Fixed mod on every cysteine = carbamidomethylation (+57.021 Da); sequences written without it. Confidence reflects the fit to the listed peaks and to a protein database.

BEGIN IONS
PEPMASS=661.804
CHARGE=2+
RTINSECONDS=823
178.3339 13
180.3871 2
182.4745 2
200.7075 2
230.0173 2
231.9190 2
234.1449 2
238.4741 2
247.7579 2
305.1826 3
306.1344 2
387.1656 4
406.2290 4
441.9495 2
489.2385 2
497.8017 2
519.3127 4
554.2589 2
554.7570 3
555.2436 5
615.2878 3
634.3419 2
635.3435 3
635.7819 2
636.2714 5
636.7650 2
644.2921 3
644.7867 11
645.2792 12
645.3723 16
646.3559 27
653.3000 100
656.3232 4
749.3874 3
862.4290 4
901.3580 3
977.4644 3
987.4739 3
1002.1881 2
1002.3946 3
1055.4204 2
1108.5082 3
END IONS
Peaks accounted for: y2 234.14; y3 305.18; y4 406.23; y5 519.31; y10²⁺ 554.26; y10²⁺ M+1 554.76; y6 634.34; y8 862.43
Rank 1: QSMNNNDLTASK
Chance of being right: 95%
Monoisotopic mass: 1321.5932 Da
Share of listed intensity explained: 9%
Cleavages seen: 7 of 11
Order not fixed by the main ion series: Q1-S2, M3-N4, S11-K12

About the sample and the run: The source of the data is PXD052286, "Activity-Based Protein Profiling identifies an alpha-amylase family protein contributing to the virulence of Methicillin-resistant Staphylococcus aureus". Taxon: Staphylococcus aureus. Experimental condition: strain: USA300 JE2; material: cells; medium: tryptic soy agar with 100 mM MgCl2; time: 24 h growth; extract: streptavidin enrichment of probe-labelled proteins. Proteolysis was carried out with trypsin. Instrument: LTQ Orbitrap (fragmentation by CID).